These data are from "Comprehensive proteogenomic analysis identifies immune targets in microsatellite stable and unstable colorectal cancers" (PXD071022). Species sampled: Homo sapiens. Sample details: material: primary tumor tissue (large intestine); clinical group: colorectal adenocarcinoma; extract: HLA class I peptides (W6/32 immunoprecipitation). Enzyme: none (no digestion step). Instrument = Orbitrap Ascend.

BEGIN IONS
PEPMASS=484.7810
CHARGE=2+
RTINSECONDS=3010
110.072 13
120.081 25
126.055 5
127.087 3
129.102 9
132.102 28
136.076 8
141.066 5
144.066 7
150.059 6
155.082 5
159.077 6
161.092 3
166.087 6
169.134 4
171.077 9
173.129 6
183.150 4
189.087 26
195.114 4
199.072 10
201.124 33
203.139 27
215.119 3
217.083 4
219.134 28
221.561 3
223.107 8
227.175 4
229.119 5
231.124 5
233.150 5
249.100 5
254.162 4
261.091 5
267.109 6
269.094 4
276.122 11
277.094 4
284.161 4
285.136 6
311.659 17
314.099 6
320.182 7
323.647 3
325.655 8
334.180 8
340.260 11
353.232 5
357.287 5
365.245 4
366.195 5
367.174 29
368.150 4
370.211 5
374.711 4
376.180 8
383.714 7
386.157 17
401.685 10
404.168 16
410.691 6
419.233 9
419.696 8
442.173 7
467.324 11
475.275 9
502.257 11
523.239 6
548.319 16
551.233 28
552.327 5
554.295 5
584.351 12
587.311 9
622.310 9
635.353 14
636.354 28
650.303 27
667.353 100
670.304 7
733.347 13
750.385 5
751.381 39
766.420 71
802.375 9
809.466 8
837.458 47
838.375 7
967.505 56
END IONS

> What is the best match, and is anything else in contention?
RPVAQDVAL
Reliability: 99%
Alternatives: none in contention

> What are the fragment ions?
132.10 -> y1 | 203.14 -> y2 | 254.16 -> b2 | 334.18 -> b6^2 | 353.23 -> b3 | 374.71 -> b7-H2O^2 | 383.71 -> b7^2 | 419.23 -> b8^2 | 552.33 -> b5 | 667.35 -> b6 | 766.42 -> b7 | 809.47 -> a8 | 837.46 -> b8